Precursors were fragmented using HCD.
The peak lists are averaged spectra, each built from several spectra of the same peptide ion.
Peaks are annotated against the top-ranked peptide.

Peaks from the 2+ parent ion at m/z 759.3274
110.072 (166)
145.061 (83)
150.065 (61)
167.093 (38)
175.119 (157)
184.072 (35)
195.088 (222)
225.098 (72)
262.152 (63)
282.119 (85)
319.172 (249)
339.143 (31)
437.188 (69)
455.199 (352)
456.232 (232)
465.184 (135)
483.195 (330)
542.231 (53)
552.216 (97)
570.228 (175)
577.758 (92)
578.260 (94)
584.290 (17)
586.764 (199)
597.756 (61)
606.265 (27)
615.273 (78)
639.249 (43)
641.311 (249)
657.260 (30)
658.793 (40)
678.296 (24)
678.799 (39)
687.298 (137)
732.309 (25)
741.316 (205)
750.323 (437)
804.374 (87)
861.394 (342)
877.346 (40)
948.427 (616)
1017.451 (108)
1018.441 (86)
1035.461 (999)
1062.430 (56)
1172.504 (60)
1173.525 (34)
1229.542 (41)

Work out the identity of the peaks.
ion	m/z
y1 +R	175.119
y2 +S	262.152
y3 +G	319.172
y4 +H	456.232
y5 +Q	584.290
y6 +G	641.311
y7 +Y	804.374
y8 +G	861.394
y9 +S	948.427
y10 +S	1035.461
y11 2+ +H	586.764
y12 +G	1229.542
y12 2+	615.273
y13 2+ +S	658.793
y14 2+ +G	687.298
b2 +GS	145.061
b6	483.195
b7 +S	570.228
b8 +S	657.260
b10 +GY	877.346
b12 +GQ	1062.430
y10-H2O	1017.451
y10-NH3	1018.441
y11-H2O 2+	577.758
y12-H2O 2+	606.265
y14-H2O 2+	678.296
b3-H2O	184.072
b6-H2O	465.184
b7-H2O	552.216
b8-H2O	639.249
a6	455.199
a7	542.231
parent-H2O 2+	750.323
GH-CO internal	167.093
GH internal	195.088
HS internal	225.098
SGH internal	282.119
GSGH internal	339.143
H immonium	110.072
y11-H2O 2+ M+1	578.260
y14-H2O 2+ M+1	678.799

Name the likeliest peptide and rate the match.
GSGSGHSSGYGQHGSR [high]

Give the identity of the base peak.
m/z 1035.461 is assigned as y10, that is, the last 10 residues (SSGYGQHGSR), charge 1+.